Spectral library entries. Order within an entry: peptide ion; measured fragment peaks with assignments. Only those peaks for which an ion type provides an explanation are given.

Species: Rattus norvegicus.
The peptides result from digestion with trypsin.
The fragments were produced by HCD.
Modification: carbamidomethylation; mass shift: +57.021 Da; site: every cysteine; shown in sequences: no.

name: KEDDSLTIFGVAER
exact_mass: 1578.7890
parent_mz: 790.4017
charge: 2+
mz_array: [175.119,240.135,258.145,304.160,373.172,375.199,470.190,488.200,531.290,557.214,575.228,660.319,670.307,671.294,678.357,688.309,771.351,781.397,781.892,874.450,884.436,892.488,902.450,1005.573,1049.510,1092.604,1189.620,1205.597,1207.631,1322.667,1451.700]
intensity_array: [30,37,14,6,32,27,12,47,42,4,6,13,12,5,85,33,23,53,90,4,13,100,31,32,15,56,4,14,28,58,51]
ion: ["y(1)","b(2)-H2O","b(2)","y(2)","b(3)","y(3)","b(4)-H2O","b(4)","y(5)","b(5)-H2O","b(5)","a(6)","b(6)-H2O","b(6)-NH3","y(6)","b(6)","b(7)-H2O","precursor-H2O(2+)","precursor-NH3(2+)","a(8)","b(8)-H2O","y(8)","b(8)","y(9)","b(9)","y(10)","y(11)-H2O","b(11)","y(11)","y(12)","y(13)"]
Chance of being right: 99%

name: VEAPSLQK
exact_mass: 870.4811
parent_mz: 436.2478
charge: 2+
mz_array: [101.071,102.055,129.103,130.086,141.103,147.113,169.098,173.092,201.088,201.124,229.119,242.150,257.160,258.145,275.172,286.674,300.155,322.192,378.202,388.254,426.235,475.288,554.324,572.340,625.362,643.378,754.410,755.398,772.419]
intensity_array: [2,7,7,2,2,6,2,3,3,92,96,2,3,6,11,14,9,3,2,6,8,8,2,64,7,100,12,3,38]
ion: ["imm Q","imm E","y(1)-H2O","y(1)-NH3","int(AP-CO)","y(1)","int(AP)","int(EA-CO)","int(EA)","a(2)","b(2)","int(LQ)","y(2)-H2O","y(2)-NH3","y(2)","y(5)(2+)","b(3)","y(6)(2+)","y(7)-NH3(2+)","y(3)","int(PSLQ)","y(4)","y(5)-H2O","y(5)","y(6)-H2O","y(6)","y(7)-H2O","y(7)-NH3","y(7)"]
Chance of being right: 99%